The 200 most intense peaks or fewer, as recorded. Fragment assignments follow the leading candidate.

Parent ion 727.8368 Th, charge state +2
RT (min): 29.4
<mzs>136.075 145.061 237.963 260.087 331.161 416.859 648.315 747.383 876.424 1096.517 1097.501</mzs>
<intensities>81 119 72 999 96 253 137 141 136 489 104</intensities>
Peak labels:
648.315 y6
747.383 y7 +V
876.424 y8 +E
1096.517 y10 +GY
145.061 b2 +SG
260.087 b3 +D
136.075 immonium Y
ID: SGDVGYEVSDVAEK
Certainty: fairly confident, 90%
Share of listed intensity explained: 80%
Cleavages seen: 6 of 13
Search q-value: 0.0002

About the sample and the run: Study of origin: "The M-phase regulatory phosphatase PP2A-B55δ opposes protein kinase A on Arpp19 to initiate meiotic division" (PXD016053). Species sampled: Xenopus laevis. The study asks which phosphatase dephosphorylates Arpp19 at serine 109 to release Xenopus oocytes from prophase arrest in response to progesterone, and identifies PP2A-B55δ. Proteomic analysis by LC-MS/MS was used in support of this work. For digestion, trypsin was used. The spectra were recorded on Q Exactive Plus.